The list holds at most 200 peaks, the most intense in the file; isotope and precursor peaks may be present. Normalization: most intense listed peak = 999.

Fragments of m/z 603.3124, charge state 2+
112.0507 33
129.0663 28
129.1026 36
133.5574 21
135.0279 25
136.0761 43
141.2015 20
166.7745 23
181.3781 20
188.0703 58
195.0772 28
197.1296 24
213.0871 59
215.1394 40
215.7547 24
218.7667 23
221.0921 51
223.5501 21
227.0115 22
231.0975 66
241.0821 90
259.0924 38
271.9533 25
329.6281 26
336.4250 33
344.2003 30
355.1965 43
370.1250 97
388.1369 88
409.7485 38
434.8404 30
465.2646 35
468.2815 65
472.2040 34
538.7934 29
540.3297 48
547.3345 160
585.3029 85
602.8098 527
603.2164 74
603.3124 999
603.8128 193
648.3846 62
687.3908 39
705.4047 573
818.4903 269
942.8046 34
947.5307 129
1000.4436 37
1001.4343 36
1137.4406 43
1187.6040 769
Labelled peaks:
| m/z | ion |
|---|---|
| 547.33 | y4 |
| 648.38 | y5 |
| 705.40 | y6 |
| 818.49 | y7 |
| 409.75 | y7++ |
| 947.53 | y8 |
| 538.79 | y9++ |
| 259.09 | b2 |
| 388.14 | b3 |
| 687.39 | y6-H2O |
| 344.20 | y6-H2O++ |
| 465.26 | y8-H2O++ |
| 241.08 | b2-H2O |
| 370.13 | b3-H2O |
| 231.10 | a2 |
| 603.31 | prec++ |
| 603.81 | prec++ iso1 |
Best hit: EEEIGTPRKF
Probability correct: 99%
Mods: none
Formula: C53H84N14O18
Intensity explained: 54%
Bonds covered: 6 of 9
Protein: Retinoblastoma-like protein 1 (RBL1, P28749)
Residues: 327-336
Protein's organism: Homo sapiens
Stretches of unproven order: P7-F10

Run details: The sample analysed here came from Homo sapiens. Sample conditions: material: primary tumor tissue (sigmoid colon); clinical group: colon adenocarcinoma; extract: HLA class I peptides (W6/32 immunoprecipitation). The peptides were measured without protease digestion. Tandem mass spectra were obtained on Orbitrap Ascend.